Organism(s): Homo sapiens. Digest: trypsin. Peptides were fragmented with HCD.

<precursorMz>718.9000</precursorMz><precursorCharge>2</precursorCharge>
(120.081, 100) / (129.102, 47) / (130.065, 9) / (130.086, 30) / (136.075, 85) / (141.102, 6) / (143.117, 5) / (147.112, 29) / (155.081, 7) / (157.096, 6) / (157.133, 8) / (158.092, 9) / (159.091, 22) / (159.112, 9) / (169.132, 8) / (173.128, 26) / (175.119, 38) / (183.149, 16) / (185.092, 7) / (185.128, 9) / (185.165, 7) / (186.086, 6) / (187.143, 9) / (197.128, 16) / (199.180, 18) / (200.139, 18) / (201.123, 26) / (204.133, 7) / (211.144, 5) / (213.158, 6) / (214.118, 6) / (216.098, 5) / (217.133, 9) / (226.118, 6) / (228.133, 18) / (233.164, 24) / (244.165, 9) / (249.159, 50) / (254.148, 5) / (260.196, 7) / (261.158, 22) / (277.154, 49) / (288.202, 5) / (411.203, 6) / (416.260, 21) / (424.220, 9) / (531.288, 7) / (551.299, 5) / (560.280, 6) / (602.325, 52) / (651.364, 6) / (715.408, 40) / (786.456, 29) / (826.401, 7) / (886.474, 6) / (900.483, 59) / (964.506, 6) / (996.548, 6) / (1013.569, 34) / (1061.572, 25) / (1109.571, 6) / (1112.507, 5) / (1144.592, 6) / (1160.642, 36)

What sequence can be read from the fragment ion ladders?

Neutral mass 1435.785 Da (precursor m/z 718.9000, 2+).

With water plus a proton (19.018) as the starting point, the y ladder from the C-terminus reads:
y1 175.119: +156.101 = R
y2 288.202: +113.083 = L/I
y3 416.260: +128.058 = Q
y4 531.288: +115.028 = a mass that would fit D
y5 602.325: +71.037 = A
y6 715.408: +113.083 = L/I
y7 786.456: +71.048 = A
y8 900.483: +114.027 = N
y9 1013.569: +113.086 = L/I
y10 1160.642: +147.073 = F
MH+ exceeds the last y ion by 276.15, corresponding to possibly L/I + Y

Reading from the N-terminal end, the b series starts at a proton (1.007):
b2 277.154: +276.147 = possibly L/I + Y
b3 424.220: +147.066 = F

So far the sequence reads <gap 276.147>FLNALA<gap 115.028>QLR, with masses in place of the unread parts. Each L may be isoleucine.

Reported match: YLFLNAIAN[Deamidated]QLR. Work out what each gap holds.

276.147 = YL (calculated 276.147)
115.028 = N[Deamidated] (calculated 115.027)
Whole peptide: calculated 1435.782 Da, measured 1435.785.

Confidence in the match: high, 85%
Annotated peaks: [(175.119, "y1"), (288.202, "y2"), (416.260, "y3"), (531.288, "y4"), (602.325, "y5"), (715.408, "y6"), (786.456, "y7"), (900.483, "y8"), (1013.569, "y9"), (1160.642, "y10"), (277.154, "b2"), (424.220, "b3"), (158.092, "y1-NH3"), (996.548, "y9-NH3"), (249.159, "a2"), (157.133, "int AI-CO"), (185.128, "int AI"), (186.086, "int NA"), (200.139, "int LN-CO"), (228.133, "int LN"), (233.164, "int LF-CO"), (261.158, "int LF"), (120.081, "imm F"), (136.075, "imm Y")]